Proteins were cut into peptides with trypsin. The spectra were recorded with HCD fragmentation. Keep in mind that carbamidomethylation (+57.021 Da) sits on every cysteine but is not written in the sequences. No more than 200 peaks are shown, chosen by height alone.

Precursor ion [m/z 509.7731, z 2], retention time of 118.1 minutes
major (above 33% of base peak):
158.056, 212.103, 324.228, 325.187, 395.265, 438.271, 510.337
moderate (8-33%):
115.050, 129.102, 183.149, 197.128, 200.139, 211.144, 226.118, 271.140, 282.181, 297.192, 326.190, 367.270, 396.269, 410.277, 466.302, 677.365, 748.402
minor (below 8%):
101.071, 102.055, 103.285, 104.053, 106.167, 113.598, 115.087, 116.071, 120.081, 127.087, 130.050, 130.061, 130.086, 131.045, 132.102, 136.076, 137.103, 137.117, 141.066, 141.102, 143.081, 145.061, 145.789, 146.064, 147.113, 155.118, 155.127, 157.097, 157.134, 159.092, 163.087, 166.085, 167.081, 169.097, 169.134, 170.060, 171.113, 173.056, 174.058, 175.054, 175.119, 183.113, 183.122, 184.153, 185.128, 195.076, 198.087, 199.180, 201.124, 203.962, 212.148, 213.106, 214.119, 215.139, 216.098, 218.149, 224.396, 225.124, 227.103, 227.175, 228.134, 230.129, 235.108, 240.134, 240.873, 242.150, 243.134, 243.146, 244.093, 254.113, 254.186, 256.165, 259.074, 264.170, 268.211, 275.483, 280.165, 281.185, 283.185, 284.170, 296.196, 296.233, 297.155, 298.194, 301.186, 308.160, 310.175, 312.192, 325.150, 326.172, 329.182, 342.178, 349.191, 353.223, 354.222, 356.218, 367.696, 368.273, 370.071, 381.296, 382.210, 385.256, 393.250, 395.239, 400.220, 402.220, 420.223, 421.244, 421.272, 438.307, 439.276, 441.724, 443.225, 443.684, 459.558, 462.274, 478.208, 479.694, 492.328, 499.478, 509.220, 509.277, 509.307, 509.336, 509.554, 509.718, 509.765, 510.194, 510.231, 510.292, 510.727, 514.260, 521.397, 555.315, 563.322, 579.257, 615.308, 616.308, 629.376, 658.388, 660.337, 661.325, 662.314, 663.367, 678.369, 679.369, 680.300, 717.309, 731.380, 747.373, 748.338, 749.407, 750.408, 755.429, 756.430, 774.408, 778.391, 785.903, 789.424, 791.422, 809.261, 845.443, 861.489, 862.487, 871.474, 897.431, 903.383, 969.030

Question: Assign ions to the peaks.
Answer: immonium M 104.053 | y1-H2O 129.102 | a1 130.061 | y1-NH3 130.086 | y1 147.113 | b1 158.056 | y2-H2O 200.139 | y2-NH3 201.124 | y2 218.149 | a2 243.146 | b2-NH3 254.113 | b2 271.140 | b3-NH3 325.150 | b3 342.178 | y3 349.191 | y4 462.274 | y5 563.322 | y6-NH3 660.337 | y6 677.365 | y6 isotope 678.369 | y6 2nd isotope 679.369 | y7-NH3 731.380 | y7 748.402 | y7 isotope 749.407 | y7 2nd isotope 750.408 | y8 861.489 | y8 isotope 862.487

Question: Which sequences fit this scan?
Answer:
1. (carb)-NIANTLMAK - secure